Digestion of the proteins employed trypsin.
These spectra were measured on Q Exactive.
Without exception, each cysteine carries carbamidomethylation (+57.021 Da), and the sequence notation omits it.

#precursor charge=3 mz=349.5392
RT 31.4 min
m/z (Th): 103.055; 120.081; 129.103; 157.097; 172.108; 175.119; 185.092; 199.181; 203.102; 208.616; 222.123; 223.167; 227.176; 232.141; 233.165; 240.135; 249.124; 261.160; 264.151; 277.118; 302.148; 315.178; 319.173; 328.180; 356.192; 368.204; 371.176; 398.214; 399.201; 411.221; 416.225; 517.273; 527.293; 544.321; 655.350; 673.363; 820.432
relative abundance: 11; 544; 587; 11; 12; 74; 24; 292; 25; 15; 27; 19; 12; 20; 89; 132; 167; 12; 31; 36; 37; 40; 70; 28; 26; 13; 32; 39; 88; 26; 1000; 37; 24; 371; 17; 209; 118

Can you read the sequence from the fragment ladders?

The precursor sits at m/z 349.5392 with charge 3+, so the neutral mass is 1045.596 Da.

Here is the y series, read from the C-terminus and starting from water plus a proton (19.018):
y1 175.119: +156.101 = R
y2 232.141: +57.022 = G
y3 319.173: +87.032 = S
y4 416.225: +97.052 = P
y5 544.321: +128.096 = K
y6 673.363: +129.042 = E
y7 820.432: +147.069 = F
Subtract the last y ion from the whole peptide (MH+): 226.17 = possibly L/I + L/I

What the steps support is <226.17>FEKPSGR; they leave the rest open.

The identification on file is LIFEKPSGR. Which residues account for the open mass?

LI weighs 226.168, for the gap of 226.17.
The whole peptide comes to 1045.592 Da, against 1045.596 measured.

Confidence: confident, 99%
Fragment assignments:
| m/z | ion |
|---|---|
| 120.081 | immonium F |
| 157.097 | internal PS-CO |
| 175.119 | y(1) |
| 185.092 | internal PS |
| 199.181 | a(2) |
| 208.616 | y(4)++ |
| 227.176 | b(2) |
| 232.141 | y(2) |
| 233.165 | internal IF-CO |
| 249.124 | internal FE-CO |
| 261.160 | internal IF |
| 264.151 | y(5)-NH3++ |
| 277.118 | internal FE |
| 302.148 | y(3)-NH3 |
| 319.173 | y(3) |
| 328.180 | y(6)-H2O++ |
| 398.214 | y(4)-H2O |
| 399.201 | y(4)-NH3 |
| 416.225 | y(4) |
| 527.293 | y(5)-NH3 |
| 544.321 | y(5) |
| 655.350 | y(6)-H2O |
| 673.363 | y(6) |
| 820.432 | y(7) |